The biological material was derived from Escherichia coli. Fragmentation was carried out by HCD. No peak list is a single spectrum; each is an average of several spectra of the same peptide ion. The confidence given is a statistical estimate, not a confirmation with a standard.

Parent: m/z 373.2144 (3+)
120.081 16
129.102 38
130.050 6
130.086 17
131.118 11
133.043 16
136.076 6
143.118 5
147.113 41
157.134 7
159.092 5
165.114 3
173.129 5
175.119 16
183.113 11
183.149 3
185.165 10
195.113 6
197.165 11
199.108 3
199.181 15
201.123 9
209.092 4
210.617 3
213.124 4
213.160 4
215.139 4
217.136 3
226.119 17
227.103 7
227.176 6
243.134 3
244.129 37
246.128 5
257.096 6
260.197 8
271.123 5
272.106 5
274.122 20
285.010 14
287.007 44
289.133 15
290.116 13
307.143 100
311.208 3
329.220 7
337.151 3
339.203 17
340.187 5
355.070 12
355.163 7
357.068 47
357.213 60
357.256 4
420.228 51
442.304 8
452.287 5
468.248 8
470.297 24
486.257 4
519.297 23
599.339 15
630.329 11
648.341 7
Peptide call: KDILEVIC[Carbamidomethyl]K
Assignment confidence: 99%
PTMs: carbamidomethylation on C8 | Elemental formula: C49H88N12O15S | Theoretical neutral mass: 1116.6213 Da | Share of listed intensity explained: 67% | Cleavages seen: 7 of 8 | From protein: Cell division topological specificity factor (minE, P0A734) | Protein positions: 44-52 | Residues whose order the peaks leave open: K1-D2
Fragment matches:
120.081 16 unassigned
129.102 38 y1-H2O
130.050 6 unassigned
130.086 17 y1-NH3
131.118 11 unassigned
133.043 16 Imm-C(cam)
136.076 6 unassigned
143.118 5 unassigned
147.113 41 y1
157.134 7 unassigned
159.092 5 unassigned
165.114 3 unassigned
173.129 5 unassigned
175.119 16 unassigned
183.113 11 unassigned
183.149 3 unassigned
185.165 10 internal-VI-CO
195.113 6 unassigned
197.165 11 unassigned
199.108 3 unassigned
199.181 15 internal-IL-CO
201.123 9 unassigned
209.092 4 unassigned
210.617 3 y3²⁺
213.124 4 unassigned
213.160 4 internal-VI
215.139 4 internal-LE-CO
217.136 3 unassigned
226.119 17 b2-H2O
227.103 7 b2-NH3
227.176 6 internal-IL
243.134 3 internal-LE
244.129 37 b2
246.128 5 internal-IC[Carbamidomethyl]-CO
257.096 6 unassigned
260.197 8 unassigned
271.123 5 unassigned
272.106 5 unassigned
274.122 20 internal-IC[Carbamidomethyl]
285.010 14 unassigned
287.007 44 unassigned
289.133 15 y2-H2O
290.116 13 y2-NH3
307.143 100 y2
311.208 3 unassigned
329.220 7 a3
337.151 3 unassigned
339.203 17 b3-H2O
340.187 5 b3-NH3
355.070 12 unassigned
355.163 7 unassigned
357.068 47 unassigned
357.213 60 b3
357.256 4 unassigned
420.228 51 y3
442.304 8 a4
452.287 5 b4-H2O
468.248 8 unassigned
470.297 24 b4
486.257 4 unassigned
519.297 23 y4
599.339 15 b5
630.329 11 y5-H2O
648.341 7 y5